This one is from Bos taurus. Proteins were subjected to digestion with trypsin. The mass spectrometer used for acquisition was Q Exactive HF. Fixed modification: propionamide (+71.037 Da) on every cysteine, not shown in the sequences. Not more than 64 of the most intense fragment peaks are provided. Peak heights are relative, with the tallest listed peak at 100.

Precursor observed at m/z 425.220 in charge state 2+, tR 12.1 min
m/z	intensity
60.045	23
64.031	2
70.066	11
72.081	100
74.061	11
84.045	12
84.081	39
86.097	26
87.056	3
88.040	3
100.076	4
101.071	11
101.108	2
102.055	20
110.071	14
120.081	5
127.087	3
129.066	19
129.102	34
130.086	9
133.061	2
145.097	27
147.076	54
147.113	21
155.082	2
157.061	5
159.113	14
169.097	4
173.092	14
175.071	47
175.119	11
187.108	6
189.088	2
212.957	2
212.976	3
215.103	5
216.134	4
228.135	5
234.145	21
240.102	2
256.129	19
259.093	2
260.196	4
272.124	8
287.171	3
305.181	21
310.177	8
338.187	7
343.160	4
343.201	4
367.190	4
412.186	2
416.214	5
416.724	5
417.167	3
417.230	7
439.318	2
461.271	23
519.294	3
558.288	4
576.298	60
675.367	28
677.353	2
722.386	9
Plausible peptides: {"SSVN(+0.98)GVASK": "99%"}
Mods: deamidation on N4
Monoisotopic mass: 848.4240 Da
Intensity explained: 68%
Bond coverage: 6 of 8
Neutral mass: 848.425 Da
Order not shown by the fragments: G5-V6
Peak assignments:
* 60.045 = a1
* 72.081 = imm. V
* 84.081 = imm. K-17
* 101.108 = imm. K
* 129.102 = y1-18
* 130.086 = y1-17
* 147.076 = a2
* 147.113 = y1
* 157.061 = b2-18
* 159.113 = internal-SV-28
* 169.097 = internal-SV-18
* 175.071 = b2
* 187.108 = internal-SV
* 215.103 = internal-VN(+0.98)
* 216.134 = y2-18
* 228.135 = internal-GVA
* 234.145 = y2
* 256.129 = b3-18
* 272.124 = internal-VN(+0.98)G
* 287.171 = y3-18
* 305.181 = y3
* 338.187 = y7^2
* 343.160 = internal-N(+0.98)GVA
* 416.214 = prec-18^2
* 461.271 = y5
* 558.288 = y6-18
* 576.298 = y6
* 675.367 = y7